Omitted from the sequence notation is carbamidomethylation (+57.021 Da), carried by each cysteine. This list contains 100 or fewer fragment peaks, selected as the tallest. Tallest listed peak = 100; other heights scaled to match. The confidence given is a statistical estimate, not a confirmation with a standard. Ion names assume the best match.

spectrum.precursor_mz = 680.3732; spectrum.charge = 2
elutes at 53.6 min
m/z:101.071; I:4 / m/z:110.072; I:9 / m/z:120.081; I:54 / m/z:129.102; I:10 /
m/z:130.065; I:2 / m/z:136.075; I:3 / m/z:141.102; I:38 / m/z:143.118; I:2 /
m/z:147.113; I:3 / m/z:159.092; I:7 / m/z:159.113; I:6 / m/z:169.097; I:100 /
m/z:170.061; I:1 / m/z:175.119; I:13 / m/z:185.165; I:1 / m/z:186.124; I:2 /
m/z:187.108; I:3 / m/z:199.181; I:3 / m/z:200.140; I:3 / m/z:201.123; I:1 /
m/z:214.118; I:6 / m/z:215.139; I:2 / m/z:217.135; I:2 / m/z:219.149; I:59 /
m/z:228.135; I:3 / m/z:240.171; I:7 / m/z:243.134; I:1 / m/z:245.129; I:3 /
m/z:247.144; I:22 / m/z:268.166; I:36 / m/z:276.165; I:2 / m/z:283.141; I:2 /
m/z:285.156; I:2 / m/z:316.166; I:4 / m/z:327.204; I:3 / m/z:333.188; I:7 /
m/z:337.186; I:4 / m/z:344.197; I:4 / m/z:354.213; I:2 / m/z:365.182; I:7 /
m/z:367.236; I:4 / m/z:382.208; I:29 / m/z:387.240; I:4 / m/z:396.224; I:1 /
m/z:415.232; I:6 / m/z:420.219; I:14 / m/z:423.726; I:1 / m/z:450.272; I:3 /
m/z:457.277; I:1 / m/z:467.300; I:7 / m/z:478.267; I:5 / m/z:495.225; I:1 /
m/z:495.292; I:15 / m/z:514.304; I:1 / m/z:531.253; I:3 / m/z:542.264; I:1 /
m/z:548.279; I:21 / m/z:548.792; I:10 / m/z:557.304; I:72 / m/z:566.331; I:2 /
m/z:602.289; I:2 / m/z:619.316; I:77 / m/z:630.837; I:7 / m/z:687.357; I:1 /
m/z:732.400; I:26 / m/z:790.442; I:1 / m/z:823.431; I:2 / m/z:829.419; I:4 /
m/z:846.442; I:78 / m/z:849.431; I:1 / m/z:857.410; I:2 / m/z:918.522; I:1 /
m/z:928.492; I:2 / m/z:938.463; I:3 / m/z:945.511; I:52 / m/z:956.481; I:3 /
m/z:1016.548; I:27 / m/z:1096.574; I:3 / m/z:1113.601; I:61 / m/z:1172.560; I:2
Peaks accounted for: 101.071: imm. Q, 120.081: imm. F, 141.102: int(PA-28), 169.097: int(PA), 175.119: y1, 186.124: int(VN-28), 200.140: int(NI-28), 214.118: int(VN), 217.135: int(FP-28), 219.149: a2, 228.135: int(NI), 245.129: int(FP), 247.144: b2, 268.166: int(PAV), 276.165: y2, 285.156: int(AVN), 316.166: int(FPA), 327.204: int(VNI), 333.188: y3, 344.197: b3, 382.208: int(PAVN), 387.240: a4, 415.232: b4, 420.219: y4, 423.726: y8^2+, 495.292: int(PAVNI), 514.304: b5, 531.253: y5-17, 548.279: y5, 548.792: y11-17^2+, 557.304: y11^2+, 566.331: int(PAVNIA), 602.289: y6-17, 619.316: y6, 630.837: y12^2+, 732.400: y7, 829.419: y8-17, 846.442: y8, 928.492: y9-17, 945.511: y9, 1016.548: y10, 1096.574: y11-17, 1113.601: y11
Call: VFPAVNIAQSGTR, 0.99
Monoisotopic mass: 1358.7306 Da; Precursor mass error: +0.9 ppm; Bonds covered: 12 of 12

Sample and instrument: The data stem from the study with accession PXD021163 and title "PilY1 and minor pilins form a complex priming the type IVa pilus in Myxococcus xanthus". Organism: Myxococcus xanthus DK 1622. Recorded for this sample: strain: DK1622 derivative. Proteolysis was carried out with trypsin. Instrument for these spectra: Q Exactive.